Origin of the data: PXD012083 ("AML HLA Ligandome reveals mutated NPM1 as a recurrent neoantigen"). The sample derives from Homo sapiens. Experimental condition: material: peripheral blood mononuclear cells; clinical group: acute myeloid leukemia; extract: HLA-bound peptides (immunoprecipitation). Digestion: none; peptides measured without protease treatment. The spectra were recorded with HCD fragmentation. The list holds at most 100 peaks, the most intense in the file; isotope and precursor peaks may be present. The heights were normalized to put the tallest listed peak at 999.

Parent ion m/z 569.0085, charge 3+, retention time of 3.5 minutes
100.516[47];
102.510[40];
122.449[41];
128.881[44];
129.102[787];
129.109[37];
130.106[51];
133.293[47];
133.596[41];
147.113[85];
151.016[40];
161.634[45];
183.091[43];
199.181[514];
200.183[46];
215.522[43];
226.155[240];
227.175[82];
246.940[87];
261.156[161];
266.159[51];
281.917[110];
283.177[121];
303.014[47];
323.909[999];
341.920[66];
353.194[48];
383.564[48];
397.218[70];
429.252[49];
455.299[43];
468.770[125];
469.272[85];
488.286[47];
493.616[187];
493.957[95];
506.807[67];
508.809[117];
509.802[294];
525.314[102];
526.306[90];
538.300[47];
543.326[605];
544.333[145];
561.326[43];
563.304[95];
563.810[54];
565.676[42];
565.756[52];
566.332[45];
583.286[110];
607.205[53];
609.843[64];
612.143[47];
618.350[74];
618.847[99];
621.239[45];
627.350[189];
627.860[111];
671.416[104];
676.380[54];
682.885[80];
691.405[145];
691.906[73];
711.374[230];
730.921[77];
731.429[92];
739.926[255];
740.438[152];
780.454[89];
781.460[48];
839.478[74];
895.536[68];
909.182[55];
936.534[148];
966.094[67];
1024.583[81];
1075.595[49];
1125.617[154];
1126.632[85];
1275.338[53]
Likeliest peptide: LLPKKTESHKPGKNK
Confidence in the match: 0.99
Next best: none found
Modifications: none
Elemental formula: C76H133N23O21
Intensity explained: 46%
Protein's organism: Homo sapiens
Order not fixed by the main ion series: T6-H9, P11-K13
Peak labels: 129.102 [y1-H2O], 130.106 [y1-H2O iso1], 147.113 [y1], 199.181 [a2], 200.183 [a2 iso1], 227.175 [b2], 261.156 [y2], 283.177 [internal KPG], 353.194 [internal SHK], 397.218 [internal PGKN], 429.252 [y4-NH3], 455.299 [internal PKKT], 526.306 [y5-NH3], 543.326 [y5], 544.333 [y5 iso1], 563.304 [y10^2], 563.810 [y10^2 iso1], 618.350 [y11-H2O^2], 618.847 [y11-NH3^2], 627.350 [y11^2], 671.416 [y6], 682.885 [y12-NH3^2], 691.405 [y12^2], 691.906 [y12^2 iso1], 730.921 [y13-H2O^2], 731.429 [y13-H2O^2 iso1], 739.926 [y13^2], 1125.617 [y10]